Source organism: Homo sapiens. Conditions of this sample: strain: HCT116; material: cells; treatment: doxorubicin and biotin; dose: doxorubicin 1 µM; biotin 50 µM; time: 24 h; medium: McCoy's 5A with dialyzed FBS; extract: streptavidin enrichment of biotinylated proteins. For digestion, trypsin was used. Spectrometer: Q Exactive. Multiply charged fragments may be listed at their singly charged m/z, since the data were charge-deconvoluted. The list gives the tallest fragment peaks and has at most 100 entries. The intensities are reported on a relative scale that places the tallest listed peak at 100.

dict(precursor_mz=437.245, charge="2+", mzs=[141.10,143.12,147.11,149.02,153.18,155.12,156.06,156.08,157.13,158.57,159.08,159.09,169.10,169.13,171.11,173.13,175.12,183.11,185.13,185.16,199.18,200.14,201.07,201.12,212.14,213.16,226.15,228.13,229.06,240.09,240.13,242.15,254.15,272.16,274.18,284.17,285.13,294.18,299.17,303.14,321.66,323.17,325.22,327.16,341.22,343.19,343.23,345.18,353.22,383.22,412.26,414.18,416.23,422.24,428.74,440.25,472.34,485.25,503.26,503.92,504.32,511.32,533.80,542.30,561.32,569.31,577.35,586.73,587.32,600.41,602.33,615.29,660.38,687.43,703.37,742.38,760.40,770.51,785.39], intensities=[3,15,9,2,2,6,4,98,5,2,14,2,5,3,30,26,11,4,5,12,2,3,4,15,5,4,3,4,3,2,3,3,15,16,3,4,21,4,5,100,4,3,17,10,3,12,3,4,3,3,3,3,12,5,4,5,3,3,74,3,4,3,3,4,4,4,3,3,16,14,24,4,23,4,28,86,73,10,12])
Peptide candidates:
  IGTVSIFH	secure, 99%
PTMs: none; Formula: C41H64N10O11; Intensity explained: 70%; Bonds covered: 7 of 7; Protein match: Protein RRP5 homolog (PDCD11, Q14690); Neutral mass: 872.475 Da; Termini: one end was not made by the enzyme; Residues whose order the peaks leave open: none
Fragment annotation: y1 (156.08), y2 (303.14), y3 (416.23), y4 (503.26), y5 (602.33), y6 (703.37), y7 (760.40), b2 (171.11), b3 (272.16), y2-H2O (285.13), y4-H2O (485.25), y6-H2O^2 (343.19), y7-H2O (742.38), b3-H2O (254.15), b4-H2O (353.22), b5-H2O (440.25), a2 (143.12), int(GT) (159.08), int(TV-CO) (173.13), int(TV-H2O) (183.11), int(TV) (201.12), int(GTVS) (345.18)